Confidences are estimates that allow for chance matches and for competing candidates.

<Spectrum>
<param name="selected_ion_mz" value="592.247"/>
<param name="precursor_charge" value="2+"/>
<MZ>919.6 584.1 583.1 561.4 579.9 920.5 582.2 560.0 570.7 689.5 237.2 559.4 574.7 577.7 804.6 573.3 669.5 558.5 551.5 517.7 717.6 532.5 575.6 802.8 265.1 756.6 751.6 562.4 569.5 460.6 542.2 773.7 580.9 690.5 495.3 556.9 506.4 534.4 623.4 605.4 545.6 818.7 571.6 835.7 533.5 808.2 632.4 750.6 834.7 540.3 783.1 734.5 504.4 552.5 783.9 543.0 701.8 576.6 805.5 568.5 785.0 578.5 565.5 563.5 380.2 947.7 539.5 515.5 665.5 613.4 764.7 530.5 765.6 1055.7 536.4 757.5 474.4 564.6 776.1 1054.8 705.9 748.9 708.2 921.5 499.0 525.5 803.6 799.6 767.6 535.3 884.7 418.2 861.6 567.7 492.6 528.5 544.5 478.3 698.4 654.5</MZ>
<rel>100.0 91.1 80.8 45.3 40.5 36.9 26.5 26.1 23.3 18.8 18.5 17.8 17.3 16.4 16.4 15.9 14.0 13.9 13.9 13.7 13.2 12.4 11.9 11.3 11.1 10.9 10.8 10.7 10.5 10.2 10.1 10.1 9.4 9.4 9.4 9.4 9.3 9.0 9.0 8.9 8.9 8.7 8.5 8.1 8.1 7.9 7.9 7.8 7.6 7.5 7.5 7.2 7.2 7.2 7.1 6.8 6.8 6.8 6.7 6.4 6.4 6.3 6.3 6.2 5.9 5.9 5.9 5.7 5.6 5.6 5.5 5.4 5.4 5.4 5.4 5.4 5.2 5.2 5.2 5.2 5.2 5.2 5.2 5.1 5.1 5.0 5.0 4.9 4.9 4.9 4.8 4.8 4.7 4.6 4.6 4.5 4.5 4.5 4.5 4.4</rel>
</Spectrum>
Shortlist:
* TYDDGAGDVDR (99%)
Modifications: none
Formula: C47H70N14O22
Order not fixed by the main ion series: T1-Y2, D8-R11
Peak labels:
- a(2), 237.2
- b(2), 265.1
- b(3), 380.2
- y(9)++, 460.6
- b(4), 495.3
- y(4), 504.4
- b(5)-H2O, 534.4
- y(5), 561.4
- y(5) M+1, 562.4
- precursor-H2O++, 583.1
- b(6)-H2O, 605.4
- b(6), 623.4
- y(6), 632.4
- y(7), 689.5
- y(7) M+1, 690.5
- y(8), 804.6
- y(8) M+1, 805.5
- y(9), 919.6
- y(9) M+1, 920.5

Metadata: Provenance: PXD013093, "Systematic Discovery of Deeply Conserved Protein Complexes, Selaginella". Taxon: Selaginella moellendorffii. Cleaved with trypsin. Which instrument? Orbitrap Fusion Lumos. Low-resolution MS/MS; allow 0.5 m/z on fragment masses.